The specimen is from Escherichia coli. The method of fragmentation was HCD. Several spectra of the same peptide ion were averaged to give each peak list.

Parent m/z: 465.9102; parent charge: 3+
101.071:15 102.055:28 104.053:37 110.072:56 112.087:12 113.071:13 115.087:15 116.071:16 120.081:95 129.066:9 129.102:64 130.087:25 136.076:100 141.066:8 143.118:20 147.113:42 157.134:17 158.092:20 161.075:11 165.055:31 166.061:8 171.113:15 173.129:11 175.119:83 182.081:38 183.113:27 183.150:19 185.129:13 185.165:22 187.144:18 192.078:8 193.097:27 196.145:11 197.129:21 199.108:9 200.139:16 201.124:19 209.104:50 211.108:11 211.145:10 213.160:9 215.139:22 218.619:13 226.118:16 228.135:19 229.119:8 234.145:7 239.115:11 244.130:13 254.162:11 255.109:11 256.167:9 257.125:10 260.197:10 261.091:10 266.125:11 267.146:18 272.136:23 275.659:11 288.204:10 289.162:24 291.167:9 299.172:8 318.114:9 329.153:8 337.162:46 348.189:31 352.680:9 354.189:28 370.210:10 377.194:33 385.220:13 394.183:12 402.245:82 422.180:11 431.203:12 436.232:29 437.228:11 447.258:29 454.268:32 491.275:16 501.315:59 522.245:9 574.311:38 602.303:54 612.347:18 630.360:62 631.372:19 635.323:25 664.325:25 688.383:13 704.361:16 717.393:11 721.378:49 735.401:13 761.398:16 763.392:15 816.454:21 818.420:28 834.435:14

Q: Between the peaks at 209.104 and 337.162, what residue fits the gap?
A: The difference is 128.058, which corresponds to glutamine (Q), residue mass 128.059.

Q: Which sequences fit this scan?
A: AHQQIGMEVLNR
Conf.: 99%
Not ruled out: none in contention

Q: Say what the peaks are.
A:
ion	m/z
immonium Q	101.071
immonium E	102.055
immonium M	104.053
immonium H	110.072
immonium R-NH3	112.087
y1-NH3	158.092
y1	175.119
b2	209.104
y2-NH3	272.136
y2	289.162
internal QIG	299.172
internal GME	318.114
b3	337.162
internal QQI	370.210
y3-NH3	385.220
internal HQQ	394.183
y3	402.245
internal IGME	431.203
y4	501.315
b11-H2O++	602.303
y5-H2O	612.347
y5	630.360
y5 iso1	631.372
b6	635.323
y6	761.398
y7	818.420

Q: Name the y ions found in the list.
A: y1, y2, y3, y4, y5, y6 and y7.

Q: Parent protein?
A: Translation initiation factor IF-3 (infC, P0A707), residues 136 to 147.